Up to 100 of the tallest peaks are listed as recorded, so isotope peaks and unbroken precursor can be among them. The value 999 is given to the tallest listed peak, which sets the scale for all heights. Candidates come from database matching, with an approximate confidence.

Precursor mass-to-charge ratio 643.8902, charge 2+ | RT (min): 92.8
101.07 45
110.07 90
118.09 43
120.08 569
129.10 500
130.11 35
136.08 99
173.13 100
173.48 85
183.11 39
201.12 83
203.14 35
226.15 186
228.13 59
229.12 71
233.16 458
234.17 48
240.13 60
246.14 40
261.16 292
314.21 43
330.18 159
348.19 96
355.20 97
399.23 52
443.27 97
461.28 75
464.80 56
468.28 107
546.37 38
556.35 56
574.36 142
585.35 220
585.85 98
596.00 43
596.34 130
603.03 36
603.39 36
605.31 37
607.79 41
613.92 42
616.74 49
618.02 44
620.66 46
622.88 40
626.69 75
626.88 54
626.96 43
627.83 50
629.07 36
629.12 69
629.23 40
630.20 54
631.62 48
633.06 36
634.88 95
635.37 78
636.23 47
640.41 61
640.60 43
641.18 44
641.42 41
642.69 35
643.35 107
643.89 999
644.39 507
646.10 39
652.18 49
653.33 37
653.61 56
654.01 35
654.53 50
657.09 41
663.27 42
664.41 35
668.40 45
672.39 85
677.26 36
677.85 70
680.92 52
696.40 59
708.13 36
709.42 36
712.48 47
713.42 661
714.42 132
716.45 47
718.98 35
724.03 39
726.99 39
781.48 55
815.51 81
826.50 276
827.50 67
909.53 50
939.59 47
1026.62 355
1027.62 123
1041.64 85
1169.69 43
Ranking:
* FLSILPKELQV 99%
Mods: none
Elemental formula: C62H103N13O16
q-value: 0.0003
Protein match: Zinc finger protein with KRAB and SCAN domains 1 (ZKSCAN1, P17029)
Position in protein: 104-114
Species: Homo sapiens
Residues whose order the peaks leave open: F1-L2, P6-L9
Marked peaks: 101.07 [Q immonium], 118.09 [y(1)], 120.08 [F immonium], 173.13 [internal LS-28], 183.11 [internal LS-18], 201.12 [internal LS], 226.15 [internal PK], 228.13 [y(2)-18], 229.12 [y(2)-17], 233.16 [a(2)], 234.17 [a(2) M+1], 246.14 [y(2)], 261.16 [b(2)], 314.21 [internal LSI], 330.18 [b(3)-18], 348.19 [b(3)], 355.20 [internal PKE], 443.27 [b(4)-18], 461.28 [b(4)], 468.28 [internal LPKE], 546.37 [a(5)], 556.35 [b(5)-18], 574.36 [b(5)], 585.35 [b(10)^2], 585.85 [b(10)^2 M+1], 596.34 [internal PKELQ], 634.88 [parent-18^2], 635.37 [parent-17^2], 643.89 [parent^2], 644.39 [parent^2 M+1], 696.40 [y(6)-17], 713.42 [y(6)], 714.42 [y(6) M+1], 826.50 [y(7)], 939.59 [y(8)], 1026.62 [y(9)], 1027.62 [y(9) M+1], 1041.64 [b(9)], 1169.69 [b(10)]

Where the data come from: Sample organism: Homo sapiens. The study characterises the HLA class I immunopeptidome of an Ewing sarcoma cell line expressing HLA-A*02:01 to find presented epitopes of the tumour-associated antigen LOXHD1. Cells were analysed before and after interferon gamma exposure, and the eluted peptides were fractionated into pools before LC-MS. Measurement was carried out with no protease digestion. Acquired on Orbitrap Fusion with HCD.